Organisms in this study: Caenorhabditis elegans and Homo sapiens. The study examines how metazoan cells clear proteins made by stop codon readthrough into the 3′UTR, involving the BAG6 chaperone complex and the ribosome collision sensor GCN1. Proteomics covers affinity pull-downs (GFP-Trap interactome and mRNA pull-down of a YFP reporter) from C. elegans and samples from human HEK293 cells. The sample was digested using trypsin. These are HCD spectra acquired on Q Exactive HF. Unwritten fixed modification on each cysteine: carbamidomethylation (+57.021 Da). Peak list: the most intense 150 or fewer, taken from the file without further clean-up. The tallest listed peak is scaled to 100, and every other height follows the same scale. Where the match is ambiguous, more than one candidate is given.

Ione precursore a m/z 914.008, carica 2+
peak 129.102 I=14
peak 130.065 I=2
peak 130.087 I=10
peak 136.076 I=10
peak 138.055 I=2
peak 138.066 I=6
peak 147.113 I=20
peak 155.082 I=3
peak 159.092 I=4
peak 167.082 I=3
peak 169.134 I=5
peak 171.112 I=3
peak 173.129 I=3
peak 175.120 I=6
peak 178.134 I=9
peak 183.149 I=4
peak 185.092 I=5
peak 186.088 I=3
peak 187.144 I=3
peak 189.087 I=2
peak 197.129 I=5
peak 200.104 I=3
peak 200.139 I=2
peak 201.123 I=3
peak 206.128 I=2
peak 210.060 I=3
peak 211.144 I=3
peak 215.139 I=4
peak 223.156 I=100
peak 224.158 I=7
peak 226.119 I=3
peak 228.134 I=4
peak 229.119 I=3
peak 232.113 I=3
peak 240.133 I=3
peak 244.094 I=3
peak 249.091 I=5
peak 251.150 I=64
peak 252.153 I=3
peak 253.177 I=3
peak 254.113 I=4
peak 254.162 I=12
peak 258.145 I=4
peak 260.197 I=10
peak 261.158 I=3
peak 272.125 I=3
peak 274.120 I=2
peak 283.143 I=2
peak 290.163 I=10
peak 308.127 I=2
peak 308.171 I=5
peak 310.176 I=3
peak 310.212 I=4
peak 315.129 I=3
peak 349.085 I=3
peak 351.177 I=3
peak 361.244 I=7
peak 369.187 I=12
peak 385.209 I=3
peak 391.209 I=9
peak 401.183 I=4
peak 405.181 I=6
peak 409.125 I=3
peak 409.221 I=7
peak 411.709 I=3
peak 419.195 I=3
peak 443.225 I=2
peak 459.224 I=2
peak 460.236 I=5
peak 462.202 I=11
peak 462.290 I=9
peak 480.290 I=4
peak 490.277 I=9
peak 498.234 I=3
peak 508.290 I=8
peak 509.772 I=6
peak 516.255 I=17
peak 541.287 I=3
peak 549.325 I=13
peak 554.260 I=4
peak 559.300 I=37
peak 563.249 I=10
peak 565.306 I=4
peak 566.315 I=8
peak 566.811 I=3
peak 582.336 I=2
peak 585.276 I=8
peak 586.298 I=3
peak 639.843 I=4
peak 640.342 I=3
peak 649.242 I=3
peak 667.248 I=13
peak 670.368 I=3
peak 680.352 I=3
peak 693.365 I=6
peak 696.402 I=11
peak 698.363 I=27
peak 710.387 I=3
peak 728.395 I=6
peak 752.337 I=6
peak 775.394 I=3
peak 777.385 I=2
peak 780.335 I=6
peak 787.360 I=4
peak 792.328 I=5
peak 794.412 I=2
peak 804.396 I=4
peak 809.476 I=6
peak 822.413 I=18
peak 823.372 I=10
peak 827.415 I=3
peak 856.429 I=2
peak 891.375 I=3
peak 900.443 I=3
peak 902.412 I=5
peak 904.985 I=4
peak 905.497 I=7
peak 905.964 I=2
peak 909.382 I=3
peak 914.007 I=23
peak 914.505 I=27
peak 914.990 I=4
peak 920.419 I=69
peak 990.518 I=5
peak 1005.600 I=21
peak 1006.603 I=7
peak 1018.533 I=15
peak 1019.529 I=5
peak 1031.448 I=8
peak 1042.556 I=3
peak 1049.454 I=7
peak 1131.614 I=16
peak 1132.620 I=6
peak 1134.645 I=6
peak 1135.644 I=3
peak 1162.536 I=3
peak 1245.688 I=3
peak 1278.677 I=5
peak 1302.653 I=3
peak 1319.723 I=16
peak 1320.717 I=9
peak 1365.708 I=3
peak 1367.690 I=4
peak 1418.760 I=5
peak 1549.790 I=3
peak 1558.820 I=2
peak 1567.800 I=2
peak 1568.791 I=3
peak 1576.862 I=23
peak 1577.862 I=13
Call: HIGTVGQEPVLFSTTIK
Match confidence: 99%
PTMs: none
Formula: C83H135N21O25
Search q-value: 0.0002
Protein: ABC transmembrane type-1 domain-containing protein (haf-3, O17895)
Position in protein: 490-506
Species: Caenorhabditis elegans
Precursor neutral mass: 1826.001 Da
Fragment assignments: 147.113 y1, 260.197 y2, 361.244 y3, 462.290 y4, 549.325 y5, 696.402 y6, 809.476 y7, 1005.600 y9, 1134.645 y10, 1319.723 y12, 1576.862 y15, 251.150 b2, 308.171 b3, 409.221 b4, 508.290 b5, 565.306 b6, 693.365 b7, 822.413 b8, 411.709 b8++, 460.236 b9++, 1018.533 b10, 509.772 b10++, 1131.614 b11, 566.315 b11++, 1278.677 b12, 639.843 b12++, 1365.708 b13, 1567.800 b15, 129.102 y1-H2O, 130.087 y1-NH3, 1245.688 y11-NH3, 290.163 b3-H2O, 391.209 b4-H2O, 490.277 b5-H2O, 804.396 b8-H2O, 1549.790 b15-H2O, 775.394 b15-H2O++, 223.156 a2, 480.290 a5, 794.412 a8, 905.497 prec-NH3++, 914.007 prec++, 169.134 int PV-CO, 171.112 int IG, 173.129 int TV-CO, 186.088 int GQ, 187.144 int TI-CO, 189.087 int ST, 197.129 int PV, 201.123 int TV, 215.139 int TI, 240.133 int GTV-H2O, 258.145 int GTV, 261.158 int LF, 310.212 int PVL, 315.129 int GQE, 224.158 a2 isotope, 252.153 b2 isotope, 566.811 b11++ isotope, 640.342 b12++ isotope, 914.505 prec++ isotope, 1006.603 y9 isotope, 1019.529 b10 isotope, 1132.620 b11 isotope, 1135.644 y10 isotope, 1320.717 y12 isotope, 1568.791 b15 isotope, 1577.862 y15 isotope